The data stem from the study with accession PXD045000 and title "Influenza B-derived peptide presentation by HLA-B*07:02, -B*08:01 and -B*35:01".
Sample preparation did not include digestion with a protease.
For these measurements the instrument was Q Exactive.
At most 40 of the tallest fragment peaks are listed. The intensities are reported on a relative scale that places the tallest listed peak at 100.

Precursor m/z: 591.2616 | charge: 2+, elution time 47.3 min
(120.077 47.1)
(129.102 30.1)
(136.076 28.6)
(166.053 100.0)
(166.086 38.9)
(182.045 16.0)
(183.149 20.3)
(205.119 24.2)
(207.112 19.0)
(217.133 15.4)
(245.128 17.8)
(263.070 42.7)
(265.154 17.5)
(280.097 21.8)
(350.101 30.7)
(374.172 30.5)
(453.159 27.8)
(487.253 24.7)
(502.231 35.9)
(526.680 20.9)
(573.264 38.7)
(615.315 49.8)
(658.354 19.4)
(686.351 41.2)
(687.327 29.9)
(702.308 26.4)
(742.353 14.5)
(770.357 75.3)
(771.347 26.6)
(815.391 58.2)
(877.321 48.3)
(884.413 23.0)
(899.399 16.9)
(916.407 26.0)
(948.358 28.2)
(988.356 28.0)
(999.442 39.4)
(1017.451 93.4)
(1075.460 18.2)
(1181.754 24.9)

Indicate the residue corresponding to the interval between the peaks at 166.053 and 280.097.
Measured gap 114.044 versus residue mass 114.043: a match to asparagine (N).

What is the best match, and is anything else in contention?
LPFEQAESNM[Oxidation], almost certain

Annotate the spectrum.
y_1 at 166.053, a_2 at 183.149, y_2-NH3 at 263.070, y_2 at 280.097, y_3-NH3 at 350.101, internal-PFE at 374.172, b_4 at 487.253, internal-PFEQ at 502.231, internal-PFEQA at 573.264, b_5 at 615.315, a_6 at 658.354, b_6 at 686.351, internal-PFEQAE at 702.308, b_7 at 815.391, b_8-H2O at 884.413, b_9-NH3 at 999.442

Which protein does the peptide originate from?
Vacuolar protein sorting-associated protein 11 homolog (VPS11, Q9H270), residues 536 to 545.

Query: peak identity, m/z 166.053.
The peak at m/z 166.053 is the ion y_1, which here means the last residue (M), charge 1+.

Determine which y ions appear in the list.
y1 and y2.